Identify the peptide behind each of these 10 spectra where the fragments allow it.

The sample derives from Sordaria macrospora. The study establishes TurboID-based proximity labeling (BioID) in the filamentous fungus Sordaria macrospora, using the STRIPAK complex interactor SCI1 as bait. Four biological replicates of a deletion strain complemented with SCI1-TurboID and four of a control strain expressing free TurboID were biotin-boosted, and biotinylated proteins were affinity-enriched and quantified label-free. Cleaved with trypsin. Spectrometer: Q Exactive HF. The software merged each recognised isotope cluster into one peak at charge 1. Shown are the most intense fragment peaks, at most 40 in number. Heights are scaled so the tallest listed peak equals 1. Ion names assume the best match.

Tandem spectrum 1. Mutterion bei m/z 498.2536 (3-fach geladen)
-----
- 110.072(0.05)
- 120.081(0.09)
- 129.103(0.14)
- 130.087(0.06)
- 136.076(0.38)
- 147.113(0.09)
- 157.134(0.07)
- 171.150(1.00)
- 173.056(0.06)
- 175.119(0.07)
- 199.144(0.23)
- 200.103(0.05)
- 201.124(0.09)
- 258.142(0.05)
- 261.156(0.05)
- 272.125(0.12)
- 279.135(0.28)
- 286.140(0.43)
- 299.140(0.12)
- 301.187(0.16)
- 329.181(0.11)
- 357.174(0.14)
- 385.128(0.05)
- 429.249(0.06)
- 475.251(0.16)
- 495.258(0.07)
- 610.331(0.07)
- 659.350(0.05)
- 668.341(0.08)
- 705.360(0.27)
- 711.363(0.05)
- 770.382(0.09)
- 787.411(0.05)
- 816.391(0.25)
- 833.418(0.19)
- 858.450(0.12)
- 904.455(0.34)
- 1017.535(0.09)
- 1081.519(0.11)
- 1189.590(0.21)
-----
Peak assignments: none
Top candidate: no reliable match
Neutral mass: 1491.739 Da

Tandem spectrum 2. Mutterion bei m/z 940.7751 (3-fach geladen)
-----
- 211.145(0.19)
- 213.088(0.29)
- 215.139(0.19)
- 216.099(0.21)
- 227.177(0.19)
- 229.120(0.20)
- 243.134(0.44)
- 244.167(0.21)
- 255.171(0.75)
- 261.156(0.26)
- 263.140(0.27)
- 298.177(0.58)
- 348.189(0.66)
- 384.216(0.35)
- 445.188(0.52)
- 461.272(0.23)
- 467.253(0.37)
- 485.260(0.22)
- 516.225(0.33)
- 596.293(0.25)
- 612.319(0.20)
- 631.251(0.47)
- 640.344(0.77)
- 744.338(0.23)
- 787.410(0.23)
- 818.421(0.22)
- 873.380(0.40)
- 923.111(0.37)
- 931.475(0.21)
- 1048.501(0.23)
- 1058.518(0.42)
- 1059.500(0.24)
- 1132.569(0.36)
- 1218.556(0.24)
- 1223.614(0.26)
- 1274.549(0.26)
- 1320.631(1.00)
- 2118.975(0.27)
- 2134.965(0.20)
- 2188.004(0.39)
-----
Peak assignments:
ion	m/z
y2 +PK	244.167
y7	640.344
y8 +F	787.410
y13	1320.631
b3 +[Gln->pyro-Glu]-QFW	445.188
b4 +A	516.225
b5 +D	631.251
b6 +L	744.338
b7 +E	873.380
b11	1274.549
y3-NH3	298.177
Top candidate: [Gln->pyro-Glu]-QFWADLEMAQALLPDSSFFPGGNAPK
Assignment confidence: high
Formula: C131H186N30O38S
Taxon: Sordaria macrospora
Neutral mass: 2819.303 Da

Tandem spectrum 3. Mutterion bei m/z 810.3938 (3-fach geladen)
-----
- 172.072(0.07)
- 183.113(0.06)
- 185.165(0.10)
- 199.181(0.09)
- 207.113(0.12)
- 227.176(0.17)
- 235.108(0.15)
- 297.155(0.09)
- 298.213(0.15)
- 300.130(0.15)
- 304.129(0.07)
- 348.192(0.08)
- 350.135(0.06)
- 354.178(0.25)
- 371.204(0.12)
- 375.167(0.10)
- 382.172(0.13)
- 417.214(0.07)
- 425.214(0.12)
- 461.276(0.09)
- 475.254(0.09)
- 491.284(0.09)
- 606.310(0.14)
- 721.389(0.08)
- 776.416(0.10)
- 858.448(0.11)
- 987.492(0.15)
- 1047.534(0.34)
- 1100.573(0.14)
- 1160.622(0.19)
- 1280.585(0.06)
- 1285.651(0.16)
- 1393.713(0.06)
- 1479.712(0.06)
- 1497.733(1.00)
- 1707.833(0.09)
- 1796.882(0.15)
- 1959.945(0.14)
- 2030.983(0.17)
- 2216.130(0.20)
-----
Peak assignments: none
Top candidate: unassigned
Neutral mass: 2428.160 Da

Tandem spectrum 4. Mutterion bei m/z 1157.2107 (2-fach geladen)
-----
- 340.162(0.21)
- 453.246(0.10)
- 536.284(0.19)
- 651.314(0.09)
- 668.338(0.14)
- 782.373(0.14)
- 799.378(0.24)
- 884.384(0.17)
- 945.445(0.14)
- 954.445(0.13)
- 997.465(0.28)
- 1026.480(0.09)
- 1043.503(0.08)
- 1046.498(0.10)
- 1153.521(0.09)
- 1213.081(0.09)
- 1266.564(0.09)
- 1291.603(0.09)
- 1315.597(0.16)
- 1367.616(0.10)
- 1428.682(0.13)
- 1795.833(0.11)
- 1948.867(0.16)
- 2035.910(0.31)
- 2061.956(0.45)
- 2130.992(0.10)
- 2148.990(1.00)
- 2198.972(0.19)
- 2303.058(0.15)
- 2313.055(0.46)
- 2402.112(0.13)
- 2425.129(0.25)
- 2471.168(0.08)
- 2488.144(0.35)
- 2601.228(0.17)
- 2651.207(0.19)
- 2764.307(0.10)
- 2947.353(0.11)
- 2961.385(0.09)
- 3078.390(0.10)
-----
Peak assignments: none
Top candidate: not identified
Neutral mass: 2312.407 Da

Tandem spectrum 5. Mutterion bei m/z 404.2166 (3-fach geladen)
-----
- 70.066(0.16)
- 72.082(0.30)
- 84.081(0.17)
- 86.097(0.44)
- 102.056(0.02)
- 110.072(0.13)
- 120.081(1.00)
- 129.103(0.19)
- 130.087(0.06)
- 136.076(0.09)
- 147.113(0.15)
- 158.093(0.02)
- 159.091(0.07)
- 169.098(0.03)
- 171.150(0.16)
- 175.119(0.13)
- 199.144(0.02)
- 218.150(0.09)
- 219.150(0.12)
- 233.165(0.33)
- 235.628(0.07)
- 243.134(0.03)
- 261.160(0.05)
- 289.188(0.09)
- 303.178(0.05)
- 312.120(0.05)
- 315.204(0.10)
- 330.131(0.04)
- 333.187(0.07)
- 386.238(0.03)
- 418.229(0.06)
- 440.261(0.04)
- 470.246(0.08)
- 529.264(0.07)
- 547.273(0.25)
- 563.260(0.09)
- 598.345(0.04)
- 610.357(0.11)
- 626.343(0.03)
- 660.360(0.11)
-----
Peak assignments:
ion	m/z
y1 +K	147.113
y2 +A	218.150
y3 +A	289.188
y6++ +LQV	315.204
y1-H2O	129.103
y1-NH3	130.087
imm V	72.082
imm K-NH3	84.081
imm L/I	86.097
imm H	110.072
Top candidate: TIHDDLQVAAK
Assignment confidence: moderate
Neutral mass: 1209.628 Da

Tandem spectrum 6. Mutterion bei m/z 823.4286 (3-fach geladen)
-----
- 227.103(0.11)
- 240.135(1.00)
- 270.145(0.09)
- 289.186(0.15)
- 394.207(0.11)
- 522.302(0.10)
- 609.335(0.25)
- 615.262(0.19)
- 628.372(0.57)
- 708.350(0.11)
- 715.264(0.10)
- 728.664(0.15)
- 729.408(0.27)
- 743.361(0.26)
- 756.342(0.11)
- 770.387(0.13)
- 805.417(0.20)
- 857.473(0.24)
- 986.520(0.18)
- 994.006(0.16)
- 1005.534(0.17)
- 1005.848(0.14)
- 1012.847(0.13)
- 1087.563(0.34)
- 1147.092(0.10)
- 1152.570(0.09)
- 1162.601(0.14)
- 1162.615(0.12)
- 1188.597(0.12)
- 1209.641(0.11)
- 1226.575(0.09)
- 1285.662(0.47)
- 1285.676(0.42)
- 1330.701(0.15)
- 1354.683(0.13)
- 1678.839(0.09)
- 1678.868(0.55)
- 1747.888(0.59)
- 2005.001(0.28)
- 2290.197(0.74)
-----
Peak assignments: none
Top candidate: no reliable match
Neutral mass: 2467.264 Da

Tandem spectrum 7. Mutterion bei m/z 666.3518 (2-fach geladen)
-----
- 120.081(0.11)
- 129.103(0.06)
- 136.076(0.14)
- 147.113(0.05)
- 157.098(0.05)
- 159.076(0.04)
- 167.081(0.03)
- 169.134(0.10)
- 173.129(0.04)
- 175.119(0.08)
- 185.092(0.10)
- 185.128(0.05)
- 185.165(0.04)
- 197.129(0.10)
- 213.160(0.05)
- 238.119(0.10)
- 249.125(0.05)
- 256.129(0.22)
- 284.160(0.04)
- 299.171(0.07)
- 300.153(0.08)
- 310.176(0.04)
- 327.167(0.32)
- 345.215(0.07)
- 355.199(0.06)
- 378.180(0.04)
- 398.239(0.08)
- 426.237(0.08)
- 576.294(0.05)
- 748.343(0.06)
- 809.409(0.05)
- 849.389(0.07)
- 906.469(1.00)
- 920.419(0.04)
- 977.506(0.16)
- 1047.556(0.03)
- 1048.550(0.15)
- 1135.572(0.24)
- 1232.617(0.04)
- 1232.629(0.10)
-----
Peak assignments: none
Top candidate: no confident match
Neutral mass: 1330.689 Da

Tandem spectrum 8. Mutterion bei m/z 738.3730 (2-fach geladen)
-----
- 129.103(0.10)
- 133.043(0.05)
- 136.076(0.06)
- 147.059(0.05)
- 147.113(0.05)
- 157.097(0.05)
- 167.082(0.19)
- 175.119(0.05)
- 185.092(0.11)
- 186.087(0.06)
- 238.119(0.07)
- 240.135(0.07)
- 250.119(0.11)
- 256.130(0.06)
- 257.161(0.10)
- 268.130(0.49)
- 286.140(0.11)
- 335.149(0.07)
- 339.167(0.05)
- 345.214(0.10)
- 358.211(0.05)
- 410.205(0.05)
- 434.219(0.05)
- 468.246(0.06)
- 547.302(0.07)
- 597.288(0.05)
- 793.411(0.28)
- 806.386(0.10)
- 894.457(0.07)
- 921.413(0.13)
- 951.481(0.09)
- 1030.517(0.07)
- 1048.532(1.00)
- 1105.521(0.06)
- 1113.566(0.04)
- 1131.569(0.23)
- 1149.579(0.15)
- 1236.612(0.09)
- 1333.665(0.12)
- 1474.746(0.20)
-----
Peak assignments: none
Top candidate: unidentified
Neutral mass: 1474.731 Da

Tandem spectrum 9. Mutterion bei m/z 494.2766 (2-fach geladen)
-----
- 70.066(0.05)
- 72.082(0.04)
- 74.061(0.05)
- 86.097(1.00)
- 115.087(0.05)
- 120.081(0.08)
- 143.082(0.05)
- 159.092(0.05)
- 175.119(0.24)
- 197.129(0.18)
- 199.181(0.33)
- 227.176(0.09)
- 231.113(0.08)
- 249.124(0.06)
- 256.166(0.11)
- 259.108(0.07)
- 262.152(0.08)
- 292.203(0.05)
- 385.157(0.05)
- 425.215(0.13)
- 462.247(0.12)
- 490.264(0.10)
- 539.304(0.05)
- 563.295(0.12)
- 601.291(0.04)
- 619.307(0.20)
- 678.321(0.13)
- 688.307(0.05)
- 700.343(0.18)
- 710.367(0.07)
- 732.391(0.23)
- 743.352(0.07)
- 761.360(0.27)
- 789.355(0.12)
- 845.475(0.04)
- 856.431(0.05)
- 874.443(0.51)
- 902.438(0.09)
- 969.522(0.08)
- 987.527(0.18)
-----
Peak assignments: none
Top candidate: unassigned
Neutral mass: 986.539 Da

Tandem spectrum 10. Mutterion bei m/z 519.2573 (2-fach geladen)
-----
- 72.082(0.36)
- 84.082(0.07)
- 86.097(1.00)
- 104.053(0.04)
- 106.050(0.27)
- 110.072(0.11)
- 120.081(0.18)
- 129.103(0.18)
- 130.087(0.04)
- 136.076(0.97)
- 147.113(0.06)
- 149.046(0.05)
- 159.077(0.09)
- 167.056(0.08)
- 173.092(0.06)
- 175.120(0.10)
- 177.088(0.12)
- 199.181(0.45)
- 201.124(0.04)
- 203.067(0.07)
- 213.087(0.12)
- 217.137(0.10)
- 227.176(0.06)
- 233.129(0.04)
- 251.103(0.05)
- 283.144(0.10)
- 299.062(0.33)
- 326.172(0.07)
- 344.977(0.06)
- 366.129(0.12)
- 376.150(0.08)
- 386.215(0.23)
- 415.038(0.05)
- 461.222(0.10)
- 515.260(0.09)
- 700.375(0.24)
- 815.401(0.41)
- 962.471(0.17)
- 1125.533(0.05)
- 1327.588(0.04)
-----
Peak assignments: none
Top candidate: unknown
Neutral mass: 1036.500 Da